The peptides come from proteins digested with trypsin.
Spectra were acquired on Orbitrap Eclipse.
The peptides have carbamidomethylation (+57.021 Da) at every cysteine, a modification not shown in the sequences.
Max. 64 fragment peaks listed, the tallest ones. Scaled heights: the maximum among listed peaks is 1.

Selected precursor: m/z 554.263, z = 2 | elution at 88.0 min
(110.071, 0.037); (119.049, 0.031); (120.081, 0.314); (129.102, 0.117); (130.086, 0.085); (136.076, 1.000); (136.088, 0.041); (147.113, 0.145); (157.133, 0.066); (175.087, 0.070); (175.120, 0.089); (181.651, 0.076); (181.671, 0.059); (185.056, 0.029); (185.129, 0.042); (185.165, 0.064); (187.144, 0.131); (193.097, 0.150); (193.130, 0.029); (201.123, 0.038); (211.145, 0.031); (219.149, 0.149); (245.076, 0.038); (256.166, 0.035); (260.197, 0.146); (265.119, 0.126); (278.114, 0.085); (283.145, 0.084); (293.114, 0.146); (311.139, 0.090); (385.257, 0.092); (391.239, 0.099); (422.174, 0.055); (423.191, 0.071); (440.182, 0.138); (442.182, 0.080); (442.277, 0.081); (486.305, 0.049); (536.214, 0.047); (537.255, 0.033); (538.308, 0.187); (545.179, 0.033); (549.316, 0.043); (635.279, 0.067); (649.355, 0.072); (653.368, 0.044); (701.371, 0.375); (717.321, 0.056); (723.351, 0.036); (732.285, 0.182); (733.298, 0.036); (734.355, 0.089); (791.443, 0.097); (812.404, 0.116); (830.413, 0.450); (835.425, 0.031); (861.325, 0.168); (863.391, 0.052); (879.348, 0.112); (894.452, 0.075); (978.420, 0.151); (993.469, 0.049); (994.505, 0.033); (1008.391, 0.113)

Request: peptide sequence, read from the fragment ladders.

Neutral mass 1106.511 Da (precursor m/z 554.263, 2+).

y ladder (C-terminus first), start = water + proton (19.018):
y1 147.113: +128.095 = K
y2 260.197: +113.084 = L/I
y3 391.239: +131.042 = M
y4 538.308: +147.069 = F
y5 701.371: +163.063 = Y
y6 830.413: +129.042 = E
y7 993.469: +163.056 = Y
Gap between the last y ion and the whole peptide (MH+): 114.05 = tentatively N, or G + G

Sequence with mass gaps: [gap 114.05]YEYFMLK. Leu and Ile weigh the same, so both are written L.

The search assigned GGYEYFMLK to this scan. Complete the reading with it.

- GG: calculated 114.043, observed 114.05
Total: 1106.511 Da calculated, 1106.511 Da from the precursor.

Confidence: high, 99%
Fragment annotation: 120.081 = imm(F) | 129.102 = y(1)-H2O | 130.086 = y(1)-NH3 | 136.076 = imm(Y) | 147.113 = y(1) | 260.197 = y(2) | 265.119 = internal-YE-CO | 278.114 = b(3) | 283.145 = internal-YF-CO | 293.114 = internal-YE | 311.139 = internal-YF | 391.239 = y(3) | 422.174 = internal-EYF-H2O | 440.182 = internal-EYF | 442.182 = internal-YFM | 538.308 = y(4) | 701.371 = y(5) | 812.404 = y(6)-H2O | 830.413 = y(6) | 993.469 = y(7)